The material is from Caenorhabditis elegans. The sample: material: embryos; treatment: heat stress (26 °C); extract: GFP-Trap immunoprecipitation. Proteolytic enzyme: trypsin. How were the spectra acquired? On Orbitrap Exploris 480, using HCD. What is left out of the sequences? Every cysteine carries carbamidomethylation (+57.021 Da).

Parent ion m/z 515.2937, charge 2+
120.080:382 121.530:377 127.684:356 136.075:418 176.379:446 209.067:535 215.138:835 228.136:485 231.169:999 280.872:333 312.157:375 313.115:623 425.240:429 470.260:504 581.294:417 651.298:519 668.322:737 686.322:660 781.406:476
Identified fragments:
- y2, 231.169
- b4, 470.260
- b6, 686.322
- b5-H2O, 581.294
- b6-H2O, 668.322
- b7-H2O, 781.406
- a2, 215.138
- internal LN, 228.136
Call: ELLNESLIV, probability 90%
Molecular formula: C46H80N10O16
Precursor error: -2.5 ppm
Explained intensity: 52%
Cleavages seen: 3 of 8
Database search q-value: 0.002
Protein's organism: Caenorhabditis elegans
Residues the ladder does not order: E1-N4, E5-S6, I8-V9